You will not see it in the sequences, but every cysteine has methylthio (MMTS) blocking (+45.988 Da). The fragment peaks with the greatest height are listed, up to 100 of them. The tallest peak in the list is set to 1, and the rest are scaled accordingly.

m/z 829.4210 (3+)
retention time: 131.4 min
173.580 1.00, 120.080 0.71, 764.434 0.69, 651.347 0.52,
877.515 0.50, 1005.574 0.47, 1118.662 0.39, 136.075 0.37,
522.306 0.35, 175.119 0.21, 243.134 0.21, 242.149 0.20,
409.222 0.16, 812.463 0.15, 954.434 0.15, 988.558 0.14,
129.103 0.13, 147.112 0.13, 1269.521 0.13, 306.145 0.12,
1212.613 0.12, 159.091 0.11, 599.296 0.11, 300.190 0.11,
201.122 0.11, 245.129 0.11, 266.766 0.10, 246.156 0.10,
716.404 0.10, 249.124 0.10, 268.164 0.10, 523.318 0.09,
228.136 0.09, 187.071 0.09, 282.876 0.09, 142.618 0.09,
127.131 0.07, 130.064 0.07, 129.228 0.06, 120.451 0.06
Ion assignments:
y1 +R: 175.12
y2 +A: 246.16
y3 +Y: 409.22
y4 +L: 522.31
y5 +E: 651.35
y6 +L: 764.43
y7 +I: 877.52
y8 +Q: 1005.57
y9 +L: 1118.66
b3 +SAF: 306.15
b9: 954.43
b12 +ADE: 1269.52
y8-NH3: 988.56
AD internal: 187.07
LQ internal: 242.15
LE internal: 243.13
TF internal: 249.12
F immonium: 120.08
Y immonium: 136.08
Hits:
* SAFATFEEAADEVLQILELYAR	high, 99%
Calculated mass: 2485.2377 Da
Precursor error: +1.4 ppm
Intensity explained: 65%
Bond coverage: 12 of 21
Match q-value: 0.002
Protein: Bifunctional glutamate/proline--tRNA ligase (Eprs1, Q8CGC7)
Residues: 1174-1195
Taxon: Mus musculus
Order not fixed by the main ion series: S1-F3, A4-A9, A10-E12

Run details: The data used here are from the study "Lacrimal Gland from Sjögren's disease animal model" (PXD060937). The sample is from Mus musculus. Sample details: material: lacrimal gland; strain: NOR/LtJ (NOD-derived); health: Sjögren's disease model (dry eye); time: 38 weeks of age; extract: urea lysate, S-Trap tryptic digest. Digestion was done with trypsin. Instrument = Orbitrap Fusion ETD; fragmentation = HCD.